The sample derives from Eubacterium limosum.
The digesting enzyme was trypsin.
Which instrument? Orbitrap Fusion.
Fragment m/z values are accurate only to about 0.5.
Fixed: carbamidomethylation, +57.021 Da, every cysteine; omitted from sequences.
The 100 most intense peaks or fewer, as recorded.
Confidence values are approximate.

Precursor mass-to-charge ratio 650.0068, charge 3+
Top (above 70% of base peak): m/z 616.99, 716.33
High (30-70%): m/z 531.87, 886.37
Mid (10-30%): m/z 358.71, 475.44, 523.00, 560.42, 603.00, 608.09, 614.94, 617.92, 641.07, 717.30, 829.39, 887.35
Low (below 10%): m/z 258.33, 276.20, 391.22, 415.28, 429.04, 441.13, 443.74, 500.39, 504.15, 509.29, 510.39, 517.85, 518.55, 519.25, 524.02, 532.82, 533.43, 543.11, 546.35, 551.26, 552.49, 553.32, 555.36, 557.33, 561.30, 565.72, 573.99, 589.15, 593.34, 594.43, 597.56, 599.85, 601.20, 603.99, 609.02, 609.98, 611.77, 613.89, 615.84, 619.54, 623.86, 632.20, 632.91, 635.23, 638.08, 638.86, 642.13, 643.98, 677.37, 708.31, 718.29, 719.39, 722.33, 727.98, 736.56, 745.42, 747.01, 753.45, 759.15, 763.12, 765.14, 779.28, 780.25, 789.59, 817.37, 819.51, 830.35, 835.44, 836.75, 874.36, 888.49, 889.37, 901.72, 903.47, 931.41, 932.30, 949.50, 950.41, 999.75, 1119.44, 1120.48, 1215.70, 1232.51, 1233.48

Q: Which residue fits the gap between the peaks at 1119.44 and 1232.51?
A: Subtraction gives 113.07, which matches the residue mass of leucine or isoleucine (L/I) (113.08).

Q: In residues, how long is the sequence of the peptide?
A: It contains 18 residues.

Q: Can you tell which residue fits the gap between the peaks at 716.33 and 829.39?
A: Spacing 113.06 -> leucine or isoleucine (L/I), residue mass 113.08.

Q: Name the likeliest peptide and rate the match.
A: EGAHVLDINLGLPDIDEK
Estimated confidence: 99%

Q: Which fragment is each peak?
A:
- y2, 276.20
- y6 2+, 358.71
- y7 2+, 415.28
- b9 2+, 475.44
- y9 2+, 500.39
- b10-H2O 2+, 523.00
- b10 2+, 531.87
- y10 2+, 557.33
- b11 2+, 560.42
- y11 2+, 613.89
- b12 2+, 616.99
- y6, 716.33
- y6 M+1, 717.30
- b15 2+, 779.28
- y7, 829.39
- y7 M+1, 830.35
- b8, 835.44
- y8, 886.37
- y8 M+1, 887.35
- b9, 949.50
- b9 M+1, 950.41
- b11, 1119.44
- b11 M+1, 1120.48
- b12, 1232.51
- b12 M+1, 1233.48

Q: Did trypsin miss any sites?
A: None were missed.